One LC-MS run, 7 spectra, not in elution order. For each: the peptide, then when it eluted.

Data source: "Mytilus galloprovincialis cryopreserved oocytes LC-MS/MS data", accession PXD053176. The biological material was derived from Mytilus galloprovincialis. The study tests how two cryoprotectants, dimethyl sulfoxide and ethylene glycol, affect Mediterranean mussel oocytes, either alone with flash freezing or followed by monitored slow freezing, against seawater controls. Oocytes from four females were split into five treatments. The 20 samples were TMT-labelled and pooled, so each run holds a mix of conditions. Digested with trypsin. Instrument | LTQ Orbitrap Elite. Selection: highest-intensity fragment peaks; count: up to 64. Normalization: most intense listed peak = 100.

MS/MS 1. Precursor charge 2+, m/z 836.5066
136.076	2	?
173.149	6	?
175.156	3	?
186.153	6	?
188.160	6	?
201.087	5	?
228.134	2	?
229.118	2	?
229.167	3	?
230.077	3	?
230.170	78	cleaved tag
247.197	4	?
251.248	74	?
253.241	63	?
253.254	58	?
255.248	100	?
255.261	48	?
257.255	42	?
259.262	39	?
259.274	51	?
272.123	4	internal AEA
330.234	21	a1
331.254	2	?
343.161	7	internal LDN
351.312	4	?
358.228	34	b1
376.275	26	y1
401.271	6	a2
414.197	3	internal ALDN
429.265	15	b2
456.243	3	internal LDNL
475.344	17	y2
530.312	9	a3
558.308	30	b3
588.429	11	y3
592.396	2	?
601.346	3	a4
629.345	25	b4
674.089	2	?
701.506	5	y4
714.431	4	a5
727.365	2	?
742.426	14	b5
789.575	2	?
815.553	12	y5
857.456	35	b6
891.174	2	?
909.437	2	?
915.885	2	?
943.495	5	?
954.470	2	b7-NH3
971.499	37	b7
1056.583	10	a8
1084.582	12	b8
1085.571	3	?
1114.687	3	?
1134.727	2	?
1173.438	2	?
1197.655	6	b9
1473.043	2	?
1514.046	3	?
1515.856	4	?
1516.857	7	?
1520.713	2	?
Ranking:
1. (+229.16)-QAEALDNLLVK(+229.16), 99%
RT: 134.9 min

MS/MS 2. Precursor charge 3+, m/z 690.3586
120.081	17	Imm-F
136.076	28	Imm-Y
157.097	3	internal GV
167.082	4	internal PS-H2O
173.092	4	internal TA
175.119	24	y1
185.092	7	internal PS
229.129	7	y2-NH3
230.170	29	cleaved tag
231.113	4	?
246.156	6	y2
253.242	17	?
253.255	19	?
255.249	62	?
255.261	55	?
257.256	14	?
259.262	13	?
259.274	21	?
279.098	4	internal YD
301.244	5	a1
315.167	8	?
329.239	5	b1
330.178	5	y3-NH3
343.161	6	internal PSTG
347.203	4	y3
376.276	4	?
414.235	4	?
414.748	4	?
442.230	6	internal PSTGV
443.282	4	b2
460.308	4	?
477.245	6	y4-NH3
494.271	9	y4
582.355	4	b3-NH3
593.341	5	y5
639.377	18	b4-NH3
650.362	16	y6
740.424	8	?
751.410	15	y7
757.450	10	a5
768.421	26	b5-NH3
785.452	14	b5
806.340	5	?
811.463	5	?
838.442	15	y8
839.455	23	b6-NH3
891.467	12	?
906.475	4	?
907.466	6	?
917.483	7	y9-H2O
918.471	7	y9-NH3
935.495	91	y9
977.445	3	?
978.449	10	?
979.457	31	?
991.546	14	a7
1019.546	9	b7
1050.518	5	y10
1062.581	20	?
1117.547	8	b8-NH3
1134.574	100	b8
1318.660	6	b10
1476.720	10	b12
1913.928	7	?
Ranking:
1. (+229.16)-VNRGEAYDPSTGVFTAR, 99%
RT: 91.0 min

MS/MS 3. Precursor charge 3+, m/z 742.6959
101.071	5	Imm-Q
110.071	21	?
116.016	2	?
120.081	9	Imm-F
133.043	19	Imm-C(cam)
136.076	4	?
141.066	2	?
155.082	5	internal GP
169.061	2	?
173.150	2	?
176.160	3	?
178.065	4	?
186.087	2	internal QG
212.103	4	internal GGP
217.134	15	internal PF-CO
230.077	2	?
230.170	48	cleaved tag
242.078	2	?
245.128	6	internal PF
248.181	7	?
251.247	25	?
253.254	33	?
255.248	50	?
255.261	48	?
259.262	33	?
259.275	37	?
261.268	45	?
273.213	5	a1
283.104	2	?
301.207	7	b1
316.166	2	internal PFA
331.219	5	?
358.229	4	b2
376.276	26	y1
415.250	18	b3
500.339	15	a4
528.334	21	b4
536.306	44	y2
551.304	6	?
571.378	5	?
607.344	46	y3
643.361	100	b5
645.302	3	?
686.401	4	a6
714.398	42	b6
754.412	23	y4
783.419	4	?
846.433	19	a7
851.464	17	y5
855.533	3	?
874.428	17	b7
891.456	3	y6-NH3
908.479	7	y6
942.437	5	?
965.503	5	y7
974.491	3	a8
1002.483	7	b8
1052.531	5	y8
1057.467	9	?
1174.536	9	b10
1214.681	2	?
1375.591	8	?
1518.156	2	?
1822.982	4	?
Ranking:
1. (+229.16)-AGGIDAC(+57.02)QGDSGGPFAC(+57.02)K(+229.16), 99%
RT: 105.5 min

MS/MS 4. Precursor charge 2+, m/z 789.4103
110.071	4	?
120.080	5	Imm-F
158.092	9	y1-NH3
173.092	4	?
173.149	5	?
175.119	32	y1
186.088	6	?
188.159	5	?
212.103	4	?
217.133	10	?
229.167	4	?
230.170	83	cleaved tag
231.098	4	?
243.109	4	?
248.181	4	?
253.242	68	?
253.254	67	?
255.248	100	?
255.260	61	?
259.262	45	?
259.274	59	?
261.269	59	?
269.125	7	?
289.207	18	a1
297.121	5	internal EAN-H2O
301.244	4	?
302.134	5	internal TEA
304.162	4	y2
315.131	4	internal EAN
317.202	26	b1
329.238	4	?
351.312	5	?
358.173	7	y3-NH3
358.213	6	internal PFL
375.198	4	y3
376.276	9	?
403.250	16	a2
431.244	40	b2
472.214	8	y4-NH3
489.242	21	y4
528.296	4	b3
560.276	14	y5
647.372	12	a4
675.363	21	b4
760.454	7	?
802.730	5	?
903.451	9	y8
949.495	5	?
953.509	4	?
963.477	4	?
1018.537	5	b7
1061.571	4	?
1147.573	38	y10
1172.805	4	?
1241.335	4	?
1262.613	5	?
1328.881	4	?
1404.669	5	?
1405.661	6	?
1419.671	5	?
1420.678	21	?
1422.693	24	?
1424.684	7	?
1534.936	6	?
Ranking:
1. (+229.16)-SNPFLTEANAER, 99%
RT: 99.6 min

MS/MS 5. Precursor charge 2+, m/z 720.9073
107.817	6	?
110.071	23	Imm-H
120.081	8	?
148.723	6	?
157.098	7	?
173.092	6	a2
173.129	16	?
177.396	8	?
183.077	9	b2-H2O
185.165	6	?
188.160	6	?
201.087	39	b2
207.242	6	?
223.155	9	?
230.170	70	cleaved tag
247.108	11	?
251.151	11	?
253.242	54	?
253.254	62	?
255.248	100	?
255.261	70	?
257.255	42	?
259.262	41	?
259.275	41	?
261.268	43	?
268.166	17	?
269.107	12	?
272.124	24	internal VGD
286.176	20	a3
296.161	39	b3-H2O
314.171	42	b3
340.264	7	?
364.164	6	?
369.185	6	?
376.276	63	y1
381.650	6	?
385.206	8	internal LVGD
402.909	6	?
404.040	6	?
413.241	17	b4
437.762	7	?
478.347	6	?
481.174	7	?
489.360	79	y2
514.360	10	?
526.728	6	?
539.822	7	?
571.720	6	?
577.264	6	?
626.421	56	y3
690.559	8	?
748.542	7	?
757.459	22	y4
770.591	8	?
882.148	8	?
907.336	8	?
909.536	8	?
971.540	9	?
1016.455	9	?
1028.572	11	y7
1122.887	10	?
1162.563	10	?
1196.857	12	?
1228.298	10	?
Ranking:
1. (+42.01)-ASLVGDVMHLK(+229.16), 99%
RT: 160.7 min

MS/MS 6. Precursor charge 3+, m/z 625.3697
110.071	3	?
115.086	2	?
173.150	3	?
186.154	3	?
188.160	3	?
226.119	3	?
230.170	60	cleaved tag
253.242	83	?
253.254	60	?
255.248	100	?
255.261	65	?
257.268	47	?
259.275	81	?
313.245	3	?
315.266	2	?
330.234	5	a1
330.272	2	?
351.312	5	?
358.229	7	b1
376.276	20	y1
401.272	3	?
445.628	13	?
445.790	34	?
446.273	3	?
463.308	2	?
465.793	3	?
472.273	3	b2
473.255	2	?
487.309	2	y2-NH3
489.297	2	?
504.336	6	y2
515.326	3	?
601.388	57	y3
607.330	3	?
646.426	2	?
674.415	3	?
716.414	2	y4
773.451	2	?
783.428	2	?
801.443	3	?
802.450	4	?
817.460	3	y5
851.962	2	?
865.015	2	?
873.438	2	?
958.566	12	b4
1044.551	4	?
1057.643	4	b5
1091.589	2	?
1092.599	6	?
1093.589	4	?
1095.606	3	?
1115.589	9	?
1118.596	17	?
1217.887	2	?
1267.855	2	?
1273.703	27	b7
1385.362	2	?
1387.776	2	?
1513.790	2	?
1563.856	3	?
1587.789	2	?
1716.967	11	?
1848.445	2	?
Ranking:
1. (+229.16)-QNK(+229.16)EVTDPQK(+229.16), 99%
RT: 60.5 min

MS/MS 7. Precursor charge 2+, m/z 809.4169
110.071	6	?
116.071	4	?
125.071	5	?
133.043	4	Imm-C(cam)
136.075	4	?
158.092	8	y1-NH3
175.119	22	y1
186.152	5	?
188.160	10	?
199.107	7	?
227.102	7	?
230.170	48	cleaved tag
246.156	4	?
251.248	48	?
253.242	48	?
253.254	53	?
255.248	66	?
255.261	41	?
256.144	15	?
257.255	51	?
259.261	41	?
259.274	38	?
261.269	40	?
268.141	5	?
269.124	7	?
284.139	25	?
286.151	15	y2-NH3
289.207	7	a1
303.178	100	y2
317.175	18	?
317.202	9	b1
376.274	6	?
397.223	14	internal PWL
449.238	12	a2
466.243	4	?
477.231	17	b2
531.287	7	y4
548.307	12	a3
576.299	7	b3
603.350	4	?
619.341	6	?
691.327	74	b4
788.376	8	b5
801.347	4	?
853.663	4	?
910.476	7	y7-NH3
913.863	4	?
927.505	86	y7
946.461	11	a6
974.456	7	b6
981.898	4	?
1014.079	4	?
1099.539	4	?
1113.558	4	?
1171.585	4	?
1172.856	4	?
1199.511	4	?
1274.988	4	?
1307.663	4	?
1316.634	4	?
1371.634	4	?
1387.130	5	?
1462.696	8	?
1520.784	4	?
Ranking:
1. (+229.16)-SC(+57.02)VDPWLLDQR, 99%
RT: 128.9 min